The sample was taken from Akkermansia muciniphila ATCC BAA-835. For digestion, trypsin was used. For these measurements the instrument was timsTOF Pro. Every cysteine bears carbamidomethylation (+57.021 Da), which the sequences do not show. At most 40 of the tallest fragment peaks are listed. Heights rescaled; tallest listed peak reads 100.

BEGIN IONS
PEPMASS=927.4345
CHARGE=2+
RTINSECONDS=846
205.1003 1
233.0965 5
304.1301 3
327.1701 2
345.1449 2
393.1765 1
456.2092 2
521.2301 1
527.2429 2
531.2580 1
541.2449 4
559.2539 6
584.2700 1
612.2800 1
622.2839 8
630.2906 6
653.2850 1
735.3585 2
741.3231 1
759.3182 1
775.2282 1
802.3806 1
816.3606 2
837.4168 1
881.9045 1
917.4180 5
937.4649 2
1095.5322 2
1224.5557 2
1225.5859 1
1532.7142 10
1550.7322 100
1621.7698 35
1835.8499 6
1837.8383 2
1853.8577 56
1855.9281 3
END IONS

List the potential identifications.
1. TMAPGTAEGTTTITQDMK (very strong, 99%)

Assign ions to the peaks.
393.1765 [y3 +DMK]; 521.2301 [y4 +Q]; 622.2839 [y5 +T]; 735.3585 [y6 +I]; 937.4649 [y8 +TT]; 1095.5322 [y10 +GT]; 1224.5557 [y11 +E]; 1550.7322 [y15]; 1621.7698 [y16 +A]; 233.0965 [b2 +TM]; 304.1301 [b3 +A]; 559.2539 [b6 +PGT]; 630.2906 [b7 +A]; 816.3606 [b9 +EG]; 917.4180 [b10 +T]; 1532.7142 [y15-H2O]; 802.3806 [y16-H2O^2]; 541.2449 [b6-H2O]; 612.2800 [b7-H2O]; 741.3231 [b8-H2O]; 205.1003 [a2]; 531.2580 [a6]; 1853.8577 [precursor]; 456.2092 [int. PGTAE]